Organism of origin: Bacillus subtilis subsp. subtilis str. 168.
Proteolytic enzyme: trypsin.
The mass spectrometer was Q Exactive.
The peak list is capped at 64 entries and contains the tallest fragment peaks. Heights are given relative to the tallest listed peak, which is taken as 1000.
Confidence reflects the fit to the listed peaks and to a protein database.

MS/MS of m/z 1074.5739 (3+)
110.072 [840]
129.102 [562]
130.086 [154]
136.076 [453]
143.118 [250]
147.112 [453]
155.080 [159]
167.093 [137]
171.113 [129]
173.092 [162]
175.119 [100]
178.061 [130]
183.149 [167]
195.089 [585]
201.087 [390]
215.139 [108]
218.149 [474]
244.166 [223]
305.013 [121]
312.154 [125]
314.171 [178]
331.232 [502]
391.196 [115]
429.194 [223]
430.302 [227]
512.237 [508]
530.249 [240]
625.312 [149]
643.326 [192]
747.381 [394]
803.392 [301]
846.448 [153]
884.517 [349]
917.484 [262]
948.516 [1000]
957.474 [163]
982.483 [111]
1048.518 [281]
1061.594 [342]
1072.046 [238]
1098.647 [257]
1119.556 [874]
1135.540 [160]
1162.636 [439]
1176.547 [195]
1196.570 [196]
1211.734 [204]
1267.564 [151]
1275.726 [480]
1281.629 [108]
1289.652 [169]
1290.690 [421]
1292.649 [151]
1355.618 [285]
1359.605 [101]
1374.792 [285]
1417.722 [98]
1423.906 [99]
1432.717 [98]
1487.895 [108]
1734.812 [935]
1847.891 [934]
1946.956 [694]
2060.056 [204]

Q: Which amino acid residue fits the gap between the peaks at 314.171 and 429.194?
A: The two peaks differ by 115.023; this matches aspartate (D), residue mass 115.027.

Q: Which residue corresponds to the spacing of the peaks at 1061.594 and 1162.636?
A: The spacing comes out at 101.042. That corresponds to threonine (T), residue mass 101.048.

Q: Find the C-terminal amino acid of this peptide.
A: K = lysine.

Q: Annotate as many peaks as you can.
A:
mz,ion
147.112,y1+
218.149,y2+
331.232,y3+
430.302,y4+
948.516,y9+
1061.594,y10+
1162.636,y11+
1275.726,y12+
1374.792,y13+
1487.895,y14+
201.087,b2+
314.171,b3+
429.194,b4+
530.249,b5+
643.326,b6+
957.474,b9+
1355.618,b13+
803.392,b15++
1734.812,b16+
1847.891,b17+
1946.956,b18+
2060.056,b19+
129.102,y1-H2O+
130.086,y1-NH3+
884.517,y9-CH4SO+
1098.647,y11-CH4SO+
1211.734,y12-CH4SO+
512.237,b5-H2O+
625.312,b6-H2O+
1072.046,b20-H2O++
173.092,a2+
143.118,internal-LG-CO
155.080,internal-GP
171.113,internal-LG
215.139,internal-TL
110.072,imm(H)

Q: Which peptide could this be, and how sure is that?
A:
* EAIDTLKGEGPEDLHELVLTLGSQM[+15.9949]VVLAK: confident, 98%

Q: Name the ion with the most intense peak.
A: That's y9+ at m/z 948.516, in other words the last 9 residues (GSQMVVLAK), charge 1+.